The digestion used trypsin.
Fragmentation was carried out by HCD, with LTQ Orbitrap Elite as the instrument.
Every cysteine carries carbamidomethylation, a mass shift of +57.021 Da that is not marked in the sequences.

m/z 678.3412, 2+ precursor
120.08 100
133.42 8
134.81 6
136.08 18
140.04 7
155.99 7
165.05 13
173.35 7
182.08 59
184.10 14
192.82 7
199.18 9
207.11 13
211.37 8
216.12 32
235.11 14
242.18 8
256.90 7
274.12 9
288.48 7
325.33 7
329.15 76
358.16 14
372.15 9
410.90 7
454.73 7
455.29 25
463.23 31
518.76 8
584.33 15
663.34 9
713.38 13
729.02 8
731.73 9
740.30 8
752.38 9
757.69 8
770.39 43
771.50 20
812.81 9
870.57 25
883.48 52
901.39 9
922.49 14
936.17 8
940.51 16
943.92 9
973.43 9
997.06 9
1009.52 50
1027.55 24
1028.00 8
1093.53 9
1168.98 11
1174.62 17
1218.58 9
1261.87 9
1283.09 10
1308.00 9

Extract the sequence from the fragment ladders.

The precursor's neutral mass is 1354.668 Da, given m/z 678.3412 and charge 2+.

y ions, from the C-terminus, starting at water plus a proton (19.018):
y1 182.08: +163.06 = Y
y2 329.15: +147.07 = F
y? 901.39: +572.24 = a gap (residues unknown)
End of the y ladder to MH+: 454.29 = a gap (residues unknown)

b-ion series, N-terminus onward, starting at 1.007 (a proton):
b? 455.29: +454.28 = a gap (residues unknown)
b? 584.33: +129.04 = E
b? 713.38: +129.05 = E
b? 770.39: +57.01 = G
b? 883.48: +113.09 = L/I
b? 940.51: +57.03 = G
b? 1027.55: +87.04 = S
b? 1174.62: +147.07 = F
Whole peptide (MH+, less water) minus the last b ion: 163.04 = Y

From these steps alone: [454.28 Da]EEGLGSFY. Any L could be I.

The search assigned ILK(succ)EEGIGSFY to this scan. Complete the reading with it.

454.28: ILK(succ), 454.279 by calculation
The peptide's calculated mass is 1354.666 Da.

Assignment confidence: fairly confident
Fragment annotation: {"y1": 182.08, "y2": 329.15, "y8": 901.39, "b3": 455.29, "b4": 584.33, "b5": 713.38, "b6": 770.39, "b7": 883.48, "b8": 940.51, "b9": 1027.55, "b10": 1174.62, "b6-H2O": 752.38, "b8-H2O": 922.49, "b9-H2O": 1009.52, "a2": 199.18, "int(SF-CO)": 207.11, "int(SF)": 235.11, "int(K(succ)E)": 358.16, "immonium F": 120.08, "immonium Y": 136.08}